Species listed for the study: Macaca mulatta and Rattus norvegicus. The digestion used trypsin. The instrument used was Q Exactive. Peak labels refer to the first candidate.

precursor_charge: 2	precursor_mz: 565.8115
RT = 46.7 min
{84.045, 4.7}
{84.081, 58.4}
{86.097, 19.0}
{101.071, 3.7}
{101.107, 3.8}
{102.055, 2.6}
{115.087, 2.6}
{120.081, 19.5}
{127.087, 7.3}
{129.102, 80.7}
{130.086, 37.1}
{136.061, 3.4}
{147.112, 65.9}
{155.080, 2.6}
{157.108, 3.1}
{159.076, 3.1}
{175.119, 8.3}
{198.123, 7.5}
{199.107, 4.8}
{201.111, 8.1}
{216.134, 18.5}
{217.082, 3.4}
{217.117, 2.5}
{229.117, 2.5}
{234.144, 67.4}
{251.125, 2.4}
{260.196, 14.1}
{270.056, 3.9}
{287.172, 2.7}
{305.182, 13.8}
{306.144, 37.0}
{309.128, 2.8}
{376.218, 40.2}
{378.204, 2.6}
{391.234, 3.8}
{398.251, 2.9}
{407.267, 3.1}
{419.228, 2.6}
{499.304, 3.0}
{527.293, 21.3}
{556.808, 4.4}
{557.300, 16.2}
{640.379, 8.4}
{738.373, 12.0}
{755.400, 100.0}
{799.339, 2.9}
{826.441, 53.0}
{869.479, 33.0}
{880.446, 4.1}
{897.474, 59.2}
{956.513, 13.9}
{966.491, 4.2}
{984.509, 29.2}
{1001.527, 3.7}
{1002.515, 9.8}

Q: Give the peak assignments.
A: 147.112 [y(1) +K], 234.144 [y(2) +S], 305.182 [y(3) +A], 376.218 [y(4) +A], 398.251 [b(3) +RLQ], 527.293 [b(4) +E], 640.379 [b(5) +L], 755.400 [b(6) +D], 378.204 [b(6)++], 826.441 [b(7) +A], 897.474 [b(8) +A], 984.509 [b(9) +S], 129.102 [y(1)-H2O], 130.086 [y(1)-NH3], 216.134 [y(2)-H2O], 217.117 [y(2)-NH3], 287.172 [y(3)-H2O], 956.513 [y(9)-H2O], 738.373 [b(6)-NH3], 880.446 [b(8)-NH3], 966.491 [b(9)-H2O], 869.479 [a(8)], 556.808 [p-H2O++], 557.300 [p-NH3++], 159.076 [AS internal], 229.117 [LD internal], 84.045 [imm(E-H2O)], 84.081 [imm(K-NH3)], 86.097 [imm(L/I)], 101.071 [imm(Q)], 101.107 [imm(K)], 102.055 [imm(E)]

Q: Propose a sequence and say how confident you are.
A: RLQELDAASK (prob. 0.99)